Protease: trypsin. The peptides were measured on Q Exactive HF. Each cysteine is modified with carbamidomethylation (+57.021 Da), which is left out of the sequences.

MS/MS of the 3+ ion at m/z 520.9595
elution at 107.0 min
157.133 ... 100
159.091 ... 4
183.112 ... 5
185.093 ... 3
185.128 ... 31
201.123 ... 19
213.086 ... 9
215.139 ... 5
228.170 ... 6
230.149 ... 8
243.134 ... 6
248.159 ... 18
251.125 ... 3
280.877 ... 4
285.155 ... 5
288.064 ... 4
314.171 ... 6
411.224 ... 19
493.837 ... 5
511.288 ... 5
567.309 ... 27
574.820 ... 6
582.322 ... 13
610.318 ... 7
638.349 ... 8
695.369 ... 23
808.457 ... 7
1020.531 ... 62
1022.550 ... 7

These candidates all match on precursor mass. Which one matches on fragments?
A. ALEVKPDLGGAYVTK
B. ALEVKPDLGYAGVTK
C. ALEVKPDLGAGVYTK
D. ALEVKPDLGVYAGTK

Choice C (ALEVKPDLGAGVYTK).

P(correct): 99%
Peak annotations: 248.159 y2 | 411.224 y3 | 567.309 y5 | 638.349 y6 | 695.369 y7 | 808.457 y8 | 1020.531 y10 | 574.820 y11^2+ | 185.128 b2 | 314.171 b3 | 230.149 y2-H2O | 157.133 a2 | 185.093 PD-CO internal | 213.086 PD internal | 215.139 LE-CO internal | 228.170 VK internal | 243.134 LE internal | 285.155 GAGV internal